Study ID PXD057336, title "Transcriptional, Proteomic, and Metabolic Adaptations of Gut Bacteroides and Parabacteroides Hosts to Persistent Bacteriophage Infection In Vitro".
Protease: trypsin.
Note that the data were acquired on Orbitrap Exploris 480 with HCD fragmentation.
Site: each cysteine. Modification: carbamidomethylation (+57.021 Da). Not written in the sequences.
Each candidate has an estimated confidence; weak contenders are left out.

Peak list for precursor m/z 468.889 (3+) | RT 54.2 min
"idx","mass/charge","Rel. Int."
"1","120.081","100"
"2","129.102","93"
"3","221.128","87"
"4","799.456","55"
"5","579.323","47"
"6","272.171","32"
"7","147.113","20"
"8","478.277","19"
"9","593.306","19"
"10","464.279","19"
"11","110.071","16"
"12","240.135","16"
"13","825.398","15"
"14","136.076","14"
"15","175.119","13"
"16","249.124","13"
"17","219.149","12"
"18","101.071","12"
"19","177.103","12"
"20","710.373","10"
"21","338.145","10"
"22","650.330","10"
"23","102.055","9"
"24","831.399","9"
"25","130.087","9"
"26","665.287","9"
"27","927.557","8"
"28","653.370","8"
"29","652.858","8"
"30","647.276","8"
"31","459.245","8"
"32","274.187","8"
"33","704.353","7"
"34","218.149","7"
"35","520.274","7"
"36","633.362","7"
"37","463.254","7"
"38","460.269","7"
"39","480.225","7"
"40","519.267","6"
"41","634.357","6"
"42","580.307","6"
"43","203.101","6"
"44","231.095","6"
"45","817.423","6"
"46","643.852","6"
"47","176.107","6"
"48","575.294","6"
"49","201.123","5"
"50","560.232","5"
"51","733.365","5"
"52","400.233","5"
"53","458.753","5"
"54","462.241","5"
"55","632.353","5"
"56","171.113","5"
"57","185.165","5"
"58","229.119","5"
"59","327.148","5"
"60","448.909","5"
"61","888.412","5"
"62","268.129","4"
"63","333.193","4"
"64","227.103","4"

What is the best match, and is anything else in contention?
1. AEHPETFDGFVR	very strong

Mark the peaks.
175.119 -> y1 +R | 274.187 -> y2 +V | 478.277 -> y4 +GF | 593.306 -> y5 +D | 338.145 -> b3 +AEH | 665.287 -> b6 +PET | 460.269 -> y4-H2O | 575.294 -> y5-H2O | 647.276 -> b6-H2O | 102.055 -> imm(E) | 110.071 -> imm(H) | 120.081 -> imm(F)